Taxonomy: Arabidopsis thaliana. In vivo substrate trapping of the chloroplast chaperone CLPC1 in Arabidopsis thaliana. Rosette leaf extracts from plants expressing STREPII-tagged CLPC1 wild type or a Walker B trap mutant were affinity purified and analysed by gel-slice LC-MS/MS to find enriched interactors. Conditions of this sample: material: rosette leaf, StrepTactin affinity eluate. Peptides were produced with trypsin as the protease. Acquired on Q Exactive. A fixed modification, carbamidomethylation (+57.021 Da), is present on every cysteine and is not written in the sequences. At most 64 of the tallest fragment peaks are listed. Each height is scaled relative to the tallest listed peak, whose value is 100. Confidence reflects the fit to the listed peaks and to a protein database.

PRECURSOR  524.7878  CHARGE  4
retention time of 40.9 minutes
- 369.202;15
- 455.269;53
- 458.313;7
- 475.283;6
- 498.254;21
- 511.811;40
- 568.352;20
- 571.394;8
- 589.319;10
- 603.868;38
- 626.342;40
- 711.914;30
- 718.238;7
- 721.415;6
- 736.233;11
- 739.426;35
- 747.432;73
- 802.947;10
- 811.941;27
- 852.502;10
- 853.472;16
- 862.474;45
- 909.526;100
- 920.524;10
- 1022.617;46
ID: GIAMTEATDALIGLIKEHGR (confidence 0.99)
Mods: none
Chemical formula: C90H154N26O29S
Monoisotopic mass: 2095.1096 Da
Precursor mass error: +6.0 ppm
Explained intensity: 88%
Bonds covered: 12 of 19
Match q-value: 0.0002
From protein: 4-hydroxy-3-methylbut-2-en-1-yl diphosphate synthase (ferredoxin), chloroplastic (ISPG, F4K0E8)
Protein's organism: Arabidopsis thaliana
Neutral mass: 2095.122 Da
Residues the ladder does not order: G1-M4, T8-D9, K16-E17, H18-R20
Assigned peaks: 369.202 y3, 626.342 y5, 739.426 y6, 852.502 y7, 909.526 y8, 455.269 y8++, 1022.617 y9, 511.811 y9++, 568.352 y10++, 603.868 y11++, 711.914 y13++, 747.432 y14++, 811.941 y15++, 862.474 y16++, 721.415 y6-H2O, 802.947 y15-H2O++, 853.472 y16-H2O++